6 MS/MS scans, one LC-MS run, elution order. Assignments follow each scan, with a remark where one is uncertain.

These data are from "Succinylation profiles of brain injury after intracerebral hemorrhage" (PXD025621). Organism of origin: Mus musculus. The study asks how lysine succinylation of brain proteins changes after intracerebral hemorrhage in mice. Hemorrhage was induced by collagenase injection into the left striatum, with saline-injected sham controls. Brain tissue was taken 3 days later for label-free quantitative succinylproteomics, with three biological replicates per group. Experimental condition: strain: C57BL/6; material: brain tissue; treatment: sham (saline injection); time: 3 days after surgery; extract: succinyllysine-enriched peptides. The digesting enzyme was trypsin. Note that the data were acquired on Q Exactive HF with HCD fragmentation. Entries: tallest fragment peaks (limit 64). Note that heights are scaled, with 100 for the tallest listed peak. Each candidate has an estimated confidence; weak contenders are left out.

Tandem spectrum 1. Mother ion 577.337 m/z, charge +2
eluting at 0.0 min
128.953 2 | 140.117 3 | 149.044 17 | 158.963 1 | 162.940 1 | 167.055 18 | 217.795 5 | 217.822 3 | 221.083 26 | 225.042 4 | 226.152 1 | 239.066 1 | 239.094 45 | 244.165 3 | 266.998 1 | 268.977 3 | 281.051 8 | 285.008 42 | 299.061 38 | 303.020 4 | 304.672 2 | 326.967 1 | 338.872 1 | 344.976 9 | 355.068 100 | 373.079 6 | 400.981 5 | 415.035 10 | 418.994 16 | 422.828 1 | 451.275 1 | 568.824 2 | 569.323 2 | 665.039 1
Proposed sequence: unassigned

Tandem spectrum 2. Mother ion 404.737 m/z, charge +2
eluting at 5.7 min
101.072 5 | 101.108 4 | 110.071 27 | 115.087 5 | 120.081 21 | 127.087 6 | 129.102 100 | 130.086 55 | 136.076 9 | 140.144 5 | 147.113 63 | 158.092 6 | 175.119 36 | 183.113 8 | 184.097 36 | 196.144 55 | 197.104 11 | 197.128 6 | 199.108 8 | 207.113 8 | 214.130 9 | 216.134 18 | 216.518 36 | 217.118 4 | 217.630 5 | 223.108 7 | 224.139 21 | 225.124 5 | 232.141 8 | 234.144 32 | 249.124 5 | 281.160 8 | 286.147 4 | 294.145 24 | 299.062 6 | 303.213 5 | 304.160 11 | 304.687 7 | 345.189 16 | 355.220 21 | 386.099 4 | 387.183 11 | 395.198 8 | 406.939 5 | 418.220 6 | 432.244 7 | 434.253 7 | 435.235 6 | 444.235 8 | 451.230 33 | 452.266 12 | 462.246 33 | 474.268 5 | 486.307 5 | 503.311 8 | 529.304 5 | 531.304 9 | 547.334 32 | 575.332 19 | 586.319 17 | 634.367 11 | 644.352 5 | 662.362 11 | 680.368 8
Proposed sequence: GRFTISK
Est. probability: 70%
Peak assignments: {"imm(K)": 101.108, "imm(F)": 120.081, "y1-H2O": 129.102, "y1-NH3": 130.086, "y1": 147.113, "b2-NH3": 197.104, "b2": 214.130, "y2-H2O": 216.134, "y2-NH3": 217.118, "y2": 234.144, "a4": 434.253, "b4-H2O": 444.235, "b4": 462.246, "a5": 547.334, "b5": 575.332, "a6": 634.367, "b6-H2O": 644.352, "b6": 662.362}

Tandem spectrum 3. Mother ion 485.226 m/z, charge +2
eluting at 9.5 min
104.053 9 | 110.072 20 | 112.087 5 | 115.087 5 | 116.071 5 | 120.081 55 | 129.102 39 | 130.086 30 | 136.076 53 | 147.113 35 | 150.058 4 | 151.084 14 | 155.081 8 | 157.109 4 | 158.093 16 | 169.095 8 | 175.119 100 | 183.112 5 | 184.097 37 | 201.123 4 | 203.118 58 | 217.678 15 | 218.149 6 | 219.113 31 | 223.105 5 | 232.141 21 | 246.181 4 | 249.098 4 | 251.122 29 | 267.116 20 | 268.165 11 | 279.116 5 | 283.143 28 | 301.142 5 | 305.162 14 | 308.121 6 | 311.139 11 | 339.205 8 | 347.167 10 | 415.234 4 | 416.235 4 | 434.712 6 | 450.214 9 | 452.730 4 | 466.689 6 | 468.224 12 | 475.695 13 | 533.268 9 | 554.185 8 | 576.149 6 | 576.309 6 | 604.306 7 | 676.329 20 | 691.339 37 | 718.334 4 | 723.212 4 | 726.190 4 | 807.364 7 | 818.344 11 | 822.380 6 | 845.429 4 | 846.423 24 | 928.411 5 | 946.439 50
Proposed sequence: unknown

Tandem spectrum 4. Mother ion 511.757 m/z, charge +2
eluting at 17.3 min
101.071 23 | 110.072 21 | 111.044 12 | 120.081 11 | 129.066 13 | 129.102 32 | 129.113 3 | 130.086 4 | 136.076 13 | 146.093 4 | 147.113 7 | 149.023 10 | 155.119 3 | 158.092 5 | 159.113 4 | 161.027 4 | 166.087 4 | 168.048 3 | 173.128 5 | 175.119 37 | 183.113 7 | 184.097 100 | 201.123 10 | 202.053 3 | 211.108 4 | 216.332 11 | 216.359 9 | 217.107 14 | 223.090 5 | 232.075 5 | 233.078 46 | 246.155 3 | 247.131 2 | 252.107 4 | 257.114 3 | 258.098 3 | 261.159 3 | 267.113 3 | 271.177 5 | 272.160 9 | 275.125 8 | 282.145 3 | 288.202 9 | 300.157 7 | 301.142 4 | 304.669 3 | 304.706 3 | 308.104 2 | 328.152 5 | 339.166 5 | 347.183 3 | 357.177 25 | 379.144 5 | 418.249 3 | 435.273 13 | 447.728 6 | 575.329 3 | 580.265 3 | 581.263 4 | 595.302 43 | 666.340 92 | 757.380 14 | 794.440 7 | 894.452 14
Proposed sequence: GAK[+100.0160]AC[+57.0215]FLR
Est. probability: 95%
Peak assignments: {"a2": 101.071, "imm(F)": 120.081, "b2": 129.066, "imm(R)": 129.113, "y1-NH3": 158.092, "y1": 175.119, "int AC[+57.0215]": 232.075, "int FL": 261.159, "y2-NH3": 271.177, "int AK[+100.0160]-CO": 272.160, "y2": 288.202, "int AK[+100.0160]": 300.157, "int C[+57.0215]F": 308.104, "b3-H2O": 339.166, "b3": 357.177, "int AC[+57.0215]F": 379.144, "y3-NH3": 418.249, "y3": 435.273, "y6(2+)": 447.728, "y4": 595.302, "y5": 666.340, "y6": 894.452}

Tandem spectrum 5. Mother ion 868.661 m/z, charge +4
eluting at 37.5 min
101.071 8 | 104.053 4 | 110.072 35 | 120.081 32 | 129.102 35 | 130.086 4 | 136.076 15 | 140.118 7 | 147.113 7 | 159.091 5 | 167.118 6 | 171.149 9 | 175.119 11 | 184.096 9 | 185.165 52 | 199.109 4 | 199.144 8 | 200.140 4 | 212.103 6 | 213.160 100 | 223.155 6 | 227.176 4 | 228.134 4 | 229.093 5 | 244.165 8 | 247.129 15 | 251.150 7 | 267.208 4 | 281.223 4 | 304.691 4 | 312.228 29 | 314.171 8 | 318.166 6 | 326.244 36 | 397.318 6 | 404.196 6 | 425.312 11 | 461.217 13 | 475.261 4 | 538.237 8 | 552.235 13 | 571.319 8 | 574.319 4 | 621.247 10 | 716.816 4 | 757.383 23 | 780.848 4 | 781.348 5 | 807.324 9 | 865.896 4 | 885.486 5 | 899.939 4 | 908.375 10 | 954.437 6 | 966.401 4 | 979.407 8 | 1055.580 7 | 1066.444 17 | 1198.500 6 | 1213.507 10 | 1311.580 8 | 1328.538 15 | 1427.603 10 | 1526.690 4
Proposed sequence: unknown

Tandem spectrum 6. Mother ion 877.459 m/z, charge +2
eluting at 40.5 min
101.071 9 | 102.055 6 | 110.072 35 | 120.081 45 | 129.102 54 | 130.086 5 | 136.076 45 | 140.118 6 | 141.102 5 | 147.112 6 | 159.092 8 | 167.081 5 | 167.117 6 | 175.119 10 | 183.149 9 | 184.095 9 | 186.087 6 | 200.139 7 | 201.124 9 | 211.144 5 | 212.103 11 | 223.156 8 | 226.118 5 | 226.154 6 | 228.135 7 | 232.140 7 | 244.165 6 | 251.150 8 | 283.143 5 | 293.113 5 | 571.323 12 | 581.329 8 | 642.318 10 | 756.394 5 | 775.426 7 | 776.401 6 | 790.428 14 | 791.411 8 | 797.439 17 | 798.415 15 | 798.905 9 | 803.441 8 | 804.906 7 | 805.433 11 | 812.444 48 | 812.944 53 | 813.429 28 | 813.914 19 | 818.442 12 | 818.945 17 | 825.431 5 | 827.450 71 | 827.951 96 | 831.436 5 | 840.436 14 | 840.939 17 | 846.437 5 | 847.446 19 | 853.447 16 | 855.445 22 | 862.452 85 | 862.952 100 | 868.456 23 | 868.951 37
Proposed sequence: no reliable match